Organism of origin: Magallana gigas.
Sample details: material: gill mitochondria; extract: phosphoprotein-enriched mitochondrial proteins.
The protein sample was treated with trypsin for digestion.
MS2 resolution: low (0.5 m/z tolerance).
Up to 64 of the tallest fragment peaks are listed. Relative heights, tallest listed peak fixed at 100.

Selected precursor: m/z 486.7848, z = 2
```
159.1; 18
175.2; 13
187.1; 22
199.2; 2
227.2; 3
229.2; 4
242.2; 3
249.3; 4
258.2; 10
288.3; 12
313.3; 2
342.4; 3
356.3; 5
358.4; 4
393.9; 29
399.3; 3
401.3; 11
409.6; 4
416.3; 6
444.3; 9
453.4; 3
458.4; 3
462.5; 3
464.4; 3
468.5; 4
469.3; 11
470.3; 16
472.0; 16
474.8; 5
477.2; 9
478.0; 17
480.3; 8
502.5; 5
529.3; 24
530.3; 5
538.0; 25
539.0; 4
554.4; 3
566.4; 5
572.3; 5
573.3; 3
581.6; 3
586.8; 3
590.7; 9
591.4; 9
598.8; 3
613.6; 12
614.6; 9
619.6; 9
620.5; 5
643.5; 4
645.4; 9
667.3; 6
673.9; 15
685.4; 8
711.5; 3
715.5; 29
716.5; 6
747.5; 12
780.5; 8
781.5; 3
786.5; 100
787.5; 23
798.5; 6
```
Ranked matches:
  SVAWQLIR: 0.99
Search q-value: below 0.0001
Observed mass: 971.555 Da
Marked peaks:
```
159.1; 18 [?]
175.2; 13 [y(1)]
187.1; 22 [b(2)]
199.2; 2 [?]
227.2; 3 [?]
229.2; 4 [?]
242.2; 3 [?]
249.3; 4 [?]
258.2; 10 [b(3)]
288.3; 12 [y(2)]
313.3; 2 [?]
342.4; 3 [?]
356.3; 5 [?]
358.4; 4 [?]
393.9; 29 [y(6)++]
399.3; 3 [?]
401.3; 11 [y(3)]
409.6; 4 [?]
416.3; 6 [a(4)]
444.3; 9 [b(4)]
453.4; 3 [?]
458.4; 3 [?]
462.5; 3 [?]
464.4; 3 [?]
468.5; 4 [?]
469.3; 11 [?]
470.3; 16 [?]
472.0; 16 [?]
474.8; 5 [?]
477.2; 9 [?]
478.0; 17 [p-H2O++]
480.3; 8 [?]
502.5; 5 [?]
529.3; 24 [y(4)]
530.3; 5 [y(4) M+1]
538.0; 25 [?]
539.0; 4 [?]
554.4; 3 [?]
566.4; 5 [?]
572.3; 5 [b(5)]
573.3; 3 [?]
581.6; 3 [?]
586.8; 3 [?]
590.7; 9 [?]
591.4; 9 [?]
598.8; 3 [?]
613.6; 12 [?]
614.6; 9 [?]
619.6; 9 [?]
620.5; 5 [?]
643.5; 4 [?]
645.4; 9 [?]
667.3; 6 [?]
673.9; 15 [?]
685.4; 8 [b(6)]
711.5; 3 [?]
715.5; 29 [y(5)]
716.5; 6 [y(5) M+1]
747.5; 12 [?]
780.5; 8 [b(7)-H2O]
781.5; 3 [?]
786.5; 100 [y(6)]
787.5; 23 [y(6) M+1]
798.5; 6 [b(7)]
```